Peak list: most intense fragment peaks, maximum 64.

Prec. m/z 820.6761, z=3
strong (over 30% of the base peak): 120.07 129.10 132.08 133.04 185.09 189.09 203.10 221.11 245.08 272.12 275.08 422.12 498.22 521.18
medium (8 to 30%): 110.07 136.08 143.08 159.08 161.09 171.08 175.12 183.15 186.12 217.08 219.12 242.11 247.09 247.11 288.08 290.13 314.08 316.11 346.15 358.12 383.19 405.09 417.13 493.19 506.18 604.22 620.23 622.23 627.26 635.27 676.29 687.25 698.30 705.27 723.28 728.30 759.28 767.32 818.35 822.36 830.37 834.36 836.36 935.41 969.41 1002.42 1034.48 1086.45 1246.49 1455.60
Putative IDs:
- NC(cam)M(ox)VTTLC(cam)C(cam)GKNPLGDDEASTT, good
Precursor mass error: -0.3 ppm
Explained intensity: 51%
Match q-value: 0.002
Organism: Bos taurus
Peptide ends: one end was not made by the enzyme
Assignments:
ion	m/z
y1	120.07
y2	221.11
b2	275.08
b3	422.12
b4	521.18
b5	622.23
b6	723.28
b7	836.36
b12^2+	728.30
y2-H2O	203.10
y3-H2O	290.13
b3-CH4SO	358.12
b3-NH3	405.09
b5-H2O	604.22
b6-H2O	705.27
b7-H2O	818.35
a2	247.09
a4	493.19
internal GDD	288.08
internal DEA	316.11
internal C(cam)GK	346.15
internal PLGD	383.19
internal GDDE	417.13
internal PLGDD	498.22
internal C(cam)C(cam)GK	506.18
internal PLGDDE	627.26
immonium C(cam)	133.04

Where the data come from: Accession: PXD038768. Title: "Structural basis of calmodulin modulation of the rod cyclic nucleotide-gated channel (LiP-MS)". Sample organism: Bos taurus. Conditions of this sample: material: rod outer segment membranes. Digestion was done with trypsin. For these measurements the instrument was Orbitrap Exploris 480 and fragmentation was done by HCD.